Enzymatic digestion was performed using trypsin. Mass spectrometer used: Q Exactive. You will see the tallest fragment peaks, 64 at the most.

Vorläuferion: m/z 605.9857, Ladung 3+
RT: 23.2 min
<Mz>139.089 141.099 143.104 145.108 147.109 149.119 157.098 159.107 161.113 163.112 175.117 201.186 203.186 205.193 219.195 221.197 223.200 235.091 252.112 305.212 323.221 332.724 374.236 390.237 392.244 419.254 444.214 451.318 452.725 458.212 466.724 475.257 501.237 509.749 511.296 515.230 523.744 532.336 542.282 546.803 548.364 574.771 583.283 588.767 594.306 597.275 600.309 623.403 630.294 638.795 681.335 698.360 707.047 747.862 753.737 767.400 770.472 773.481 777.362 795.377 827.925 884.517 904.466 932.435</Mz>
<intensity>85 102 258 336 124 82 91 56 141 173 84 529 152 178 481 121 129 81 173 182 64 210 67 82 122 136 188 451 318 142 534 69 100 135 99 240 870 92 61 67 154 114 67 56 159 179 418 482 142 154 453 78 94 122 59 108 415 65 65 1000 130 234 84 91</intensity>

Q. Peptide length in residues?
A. A total of 11 residues.

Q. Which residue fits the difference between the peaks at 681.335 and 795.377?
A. Gap 114.042: asparagine (N), residue mass 114.043.

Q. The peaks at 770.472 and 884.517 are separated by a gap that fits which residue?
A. Gap: 114.045 | Match: asparagine (N) | Residue mass: 114.043

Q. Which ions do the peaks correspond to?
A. 451.32 -> y1; 623.40 -> y3; 770.47 -> y4; 884.52 -> y5; 392.24 -> b1; 681.34 -> b4; 795.38 -> b5; 932.44 -> b6; 466.72 -> b6²⁺; 523.74 -> b7²⁺; 597.28 -> b8²⁺; 777.36 -> b5-H2O; 458.21 -> b6-NH3²⁺; 515.23 -> b7-NH3²⁺; 588.77 -> b8-NH3²⁺; 638.80 -> b9-H2O²⁺; 600.31 -> precursor-NH3³⁺; 305.21 -> cleaved tag

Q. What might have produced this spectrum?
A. (itraq8)-SSSDNHNFTAK(itraq8)
Probability correct: 99%

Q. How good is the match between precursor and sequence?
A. Expected m/z 605.9864; deviation -1.1 ppm.

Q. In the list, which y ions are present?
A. y1, y3, y4 and y5.

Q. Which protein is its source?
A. threonine synthase (Lalb_Chr07g0181011, A0A6A5MT00, Lupinus albus), residues 65 to 75; number of other genes with the same peptide: 1.

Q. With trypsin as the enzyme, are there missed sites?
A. No site was missed.